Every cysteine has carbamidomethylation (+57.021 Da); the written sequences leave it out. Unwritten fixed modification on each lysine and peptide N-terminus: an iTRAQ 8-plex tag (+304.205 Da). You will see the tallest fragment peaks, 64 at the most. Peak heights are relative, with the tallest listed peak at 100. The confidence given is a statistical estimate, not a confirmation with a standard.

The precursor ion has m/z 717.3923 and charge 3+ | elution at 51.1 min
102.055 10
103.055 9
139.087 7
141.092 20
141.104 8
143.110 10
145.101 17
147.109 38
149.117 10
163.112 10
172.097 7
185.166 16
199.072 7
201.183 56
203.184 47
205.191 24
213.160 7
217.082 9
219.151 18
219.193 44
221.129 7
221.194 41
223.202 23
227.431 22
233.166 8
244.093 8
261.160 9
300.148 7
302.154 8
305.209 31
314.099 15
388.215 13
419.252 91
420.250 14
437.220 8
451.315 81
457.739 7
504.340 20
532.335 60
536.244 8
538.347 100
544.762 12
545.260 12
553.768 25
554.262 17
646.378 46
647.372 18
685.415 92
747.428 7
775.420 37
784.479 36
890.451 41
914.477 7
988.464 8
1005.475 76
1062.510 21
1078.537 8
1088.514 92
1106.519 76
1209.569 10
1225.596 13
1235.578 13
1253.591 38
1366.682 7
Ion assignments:
  451.315 y1
  538.347 y2
  685.415 y3
  784.479 y4
  419.252 b1
  532.335 b2
  646.378 b3
  775.420 b4
  890.451 b5
  1005.475 b6
  1106.519 b7
  1253.591 b8
  1366.682 b9
  1088.514 b7-H2O
  1235.578 b8-H2O
  504.340 a2
  747.428 a4
  1225.596 a8
  185.166 int(LV-CO)
  199.072 int(DT-H2O)
  213.160 int(LV)
  217.082 int(DT)
  233.166 int(FL-CO)
  244.093 int(NE)
  261.160 int(FL)
  102.055 immonium E
  305.209 intact tag
Peptide: NLNEDDTFLVFSK - 99%
Modifications: only the fixed ones
Calculated monoisotopic mass: 2149.1517 Da
Precursor mass error: +1.6 ppm
Share of listed intensity explained: 62%
Bond coverage: 12 of 12
Stretches of unproven order: none

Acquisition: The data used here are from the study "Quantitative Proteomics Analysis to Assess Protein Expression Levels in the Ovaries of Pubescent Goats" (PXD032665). Sample: Capra hircus. Protease for the digest: trypsin. Which instrument? Q Exactive HF.